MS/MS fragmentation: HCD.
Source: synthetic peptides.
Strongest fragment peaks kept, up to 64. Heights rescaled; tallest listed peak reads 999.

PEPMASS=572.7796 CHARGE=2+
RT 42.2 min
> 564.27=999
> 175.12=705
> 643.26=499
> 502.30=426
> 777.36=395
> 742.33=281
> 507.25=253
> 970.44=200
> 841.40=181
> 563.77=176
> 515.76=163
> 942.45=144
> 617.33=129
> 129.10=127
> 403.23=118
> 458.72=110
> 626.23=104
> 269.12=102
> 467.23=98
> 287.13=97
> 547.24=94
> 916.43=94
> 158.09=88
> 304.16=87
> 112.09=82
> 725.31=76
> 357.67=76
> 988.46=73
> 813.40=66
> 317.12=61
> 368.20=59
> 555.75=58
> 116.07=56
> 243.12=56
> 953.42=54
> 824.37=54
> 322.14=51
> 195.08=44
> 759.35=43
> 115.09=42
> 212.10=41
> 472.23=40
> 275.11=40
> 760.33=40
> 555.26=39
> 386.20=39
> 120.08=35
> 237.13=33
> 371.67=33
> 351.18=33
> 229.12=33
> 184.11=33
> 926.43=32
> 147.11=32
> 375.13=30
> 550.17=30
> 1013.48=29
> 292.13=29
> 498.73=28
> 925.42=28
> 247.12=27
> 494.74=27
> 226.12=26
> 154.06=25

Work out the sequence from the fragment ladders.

From precursor m/z 572.7796 and charge 2+, the neutral mass comes to 1143.545 Da.

The y ions, taken from the C-terminus, build up from water plus a proton (19.018):
y1 175.12: +156.10 = R
y2 304.16: +129.04 = E
y3 403.23: +99.07 = V
y4 502.30: +99.07 = V
y5 617.33: +115.03 = D
y6 777.36: +160.03 = C(+57.02)
From the last y ion to the whole peptide (MH+): 367.19 = an unresolved gap

b fragments, read from the N-terminus, starting with one proton (1.007):
b2 212.10: +211.09 = maybe N + P; order not shown
b3 368.20: +156.10 = R
b5 643.26: +275.06 = maybe C(+57.02) + D; order not shown
b6 742.33: +99.07 = V
b7 841.40: +99.07 = V
b8 970.44: +129.04 = E
MH+ minus water minus the last b ion: 156.10 = R

Result: [211.09]RC[+57.0215]DVVER, incomplete where a mass is shown.

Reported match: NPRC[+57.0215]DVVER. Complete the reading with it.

NP accounts for the 211.09 gap (calc. 211.096).
Whole peptide: calculated 1143.545 Da, measured 1143.545.

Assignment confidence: 0.99
Marked peaks: 564.27 = precursor-NH3(2+); 175.12 = y1; 643.26 = b5; 502.30 = y4; 777.36 = y6; 742.33 = b6; 507.25 = y8-NH3(2+); 970.44 = b8; 841.40 = b7; 563.77 = precursor-H2O(2+); 515.76 = y8(2+); 942.45 = a8; 617.33 = y5; 403.23 = y3; 458.72 = y7-NH3(2+); 626.23 = b5-NH3; 467.23 = y7(2+); 287.13 = y2-NH3; 916.43 = y7-NH3; 158.09 = y1-NH3; 304.16 = y2; 112.09 = R-NH3 immonium; 725.31 = b6-NH3; 813.40 = a7; 368.20 = b3; 953.42 = b8-NH3; 824.37 = b7-NH3; 322.14 = b5(2+); 195.08 = b2-NH3; 759.35 = y6-H2O; 212.10 = b2; 760.33 = y6-NH3; 386.20 = y3-NH3; 371.67 = b6(2+); 351.18 = b3-NH3; 229.12 = VE internal; 184.11 = a2; 375.13 = C[+57.0215]DV internal; 1013.48 = y8-NH3